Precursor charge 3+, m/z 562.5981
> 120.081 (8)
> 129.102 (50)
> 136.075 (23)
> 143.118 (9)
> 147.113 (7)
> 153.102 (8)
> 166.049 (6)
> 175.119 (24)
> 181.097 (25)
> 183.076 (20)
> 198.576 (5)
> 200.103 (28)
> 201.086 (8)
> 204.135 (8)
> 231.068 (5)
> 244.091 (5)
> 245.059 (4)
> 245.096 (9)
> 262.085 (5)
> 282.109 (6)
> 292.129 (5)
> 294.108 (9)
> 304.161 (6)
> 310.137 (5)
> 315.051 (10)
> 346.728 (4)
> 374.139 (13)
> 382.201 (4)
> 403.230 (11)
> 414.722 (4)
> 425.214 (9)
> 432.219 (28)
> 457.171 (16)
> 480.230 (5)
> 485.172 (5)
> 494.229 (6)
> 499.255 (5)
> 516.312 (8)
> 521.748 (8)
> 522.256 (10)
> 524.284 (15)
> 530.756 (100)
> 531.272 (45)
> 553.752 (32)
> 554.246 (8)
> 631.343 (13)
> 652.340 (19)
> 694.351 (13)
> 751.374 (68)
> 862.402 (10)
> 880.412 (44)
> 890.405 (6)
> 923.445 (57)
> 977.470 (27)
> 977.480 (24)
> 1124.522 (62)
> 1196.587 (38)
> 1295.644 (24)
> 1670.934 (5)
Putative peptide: M[Oxidation]NEVAEESKQVSYR (0.99)
Modified residues: oxidation on M1 | Mass error: -0.1 ppm | Intensity explained: 15% | Backbone bonds with an ion: 7 of 13 | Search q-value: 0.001 | Measured neutral mass: 1684.772 Da | Order not shown by the fragments: M1-N2, A5-K9, S12-Y13
Matched peaks: 136.075: imm. Y | 175.119: y1 | 245.059: b2-17 | 262.085: b2 | 425.214: y3 | 524.284: y4 | 652.340: y5 | 1196.587: y10 | 1295.644: y11

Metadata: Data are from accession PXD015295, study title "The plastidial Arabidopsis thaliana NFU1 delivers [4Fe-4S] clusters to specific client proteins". The biological source of the sample is Arabidopsis thaliana. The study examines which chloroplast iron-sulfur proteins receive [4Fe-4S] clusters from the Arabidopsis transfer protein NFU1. Sample details: material: seedlings; time: 14 days; extract: anti-GFP co-immunoprecipitate. Proteolytic enzyme: trypsin. Instrument used: Q Exactive. Fragment peaks have been charge-reduced to 1+ wherever their charge could be determined.